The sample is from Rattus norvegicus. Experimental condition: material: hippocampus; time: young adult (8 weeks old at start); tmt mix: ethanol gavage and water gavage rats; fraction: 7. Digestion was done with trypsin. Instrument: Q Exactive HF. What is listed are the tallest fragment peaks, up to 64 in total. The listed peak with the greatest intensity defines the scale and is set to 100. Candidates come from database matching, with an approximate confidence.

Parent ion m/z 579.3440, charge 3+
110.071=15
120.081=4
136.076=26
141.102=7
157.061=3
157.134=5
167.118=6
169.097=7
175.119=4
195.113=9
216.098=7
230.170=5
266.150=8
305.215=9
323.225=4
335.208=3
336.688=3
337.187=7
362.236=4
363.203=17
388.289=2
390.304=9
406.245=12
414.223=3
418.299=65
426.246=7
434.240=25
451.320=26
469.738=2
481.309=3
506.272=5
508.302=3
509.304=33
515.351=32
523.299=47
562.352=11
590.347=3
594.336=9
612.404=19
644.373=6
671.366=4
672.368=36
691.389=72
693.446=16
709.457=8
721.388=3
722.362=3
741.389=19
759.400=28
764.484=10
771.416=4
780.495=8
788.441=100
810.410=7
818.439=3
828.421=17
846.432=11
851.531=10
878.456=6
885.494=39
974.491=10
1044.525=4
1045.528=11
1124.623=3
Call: [TMTpro]-LPPPAAPPPAPPPGR
Probability: 99%
PTMs: a TMTpro tag on the N-terminus | Formula: C76[13C]7H131N19[15N]2O19 | Explained intensity: 59% | Cleavages seen: 12 of 14 | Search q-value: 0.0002 | From protein: FMR1 autosomal homolog 2 (Fxr2, A0A8J8YNR6) | Residues: 34-48 | Taxon: Rattus norvegicus | Neutral mass: 1735.010 Da
Annotated peaks:
110.071=15 (n/a)
120.081=4 (n/a)
136.076=26 (n/a)
141.102=7 (PA-CO internal)
157.061=3 (n/a)
157.134=5 (n/a)
167.118=6 (PP-CO internal)
169.097=7 (PA internal)
175.119=4 (y1)
195.113=9 (PP internal)
216.098=7 (n/a)
230.170=5 (n/a)
266.150=8 (PPA internal)
305.215=9 (whole tag)
323.225=4 (n/a)
335.208=3 (n/a)
336.688=3 (n/a)
337.187=7 (PPAA internal)
362.236=4 (n/a)
363.203=17 (PPPA internal)
388.289=2 (n/a)
390.304=9 (a1)
406.245=12 (n/a)
414.223=3 (n/a)
418.299=65 (b1)
426.246=7 (y4)
434.240=25 (PPPAA internal)
451.320=26 (n/a)
469.738=2 (n/a)
481.309=3 (n/a)
506.272=5 (y5-NH3)
508.302=3 (n/a)
509.304=33 (n/a)
515.351=32 (b2)
523.299=47 (y5)
562.352=11 (n/a)
590.347=3 (n/a)
594.336=9 (y6)
612.404=19 (b3)
644.373=6 (n/a)
671.366=4 (n/a)
672.368=36 (n/a)
691.389=72 (y7)
693.446=16 (n/a)
709.457=8 (b4)
721.388=3 (n/a)
722.362=3 (n/a)
741.389=19 (n/a)
759.400=28 (n/a)
764.484=10 (n/a)
771.416=4 (y8-NH3)
780.495=8 (b5)
788.441=100 (y8)
810.410=7 (n/a)
818.439=3 (n/a)
828.421=17 (n/a)
846.432=11 (n/a)
851.531=10 (b6)
878.456=6 (n/a)
885.494=39 (y9)
974.491=10 (n/a)
1044.525=4 (n/a)
1045.528=11 (n/a)
1124.623=3 (y12)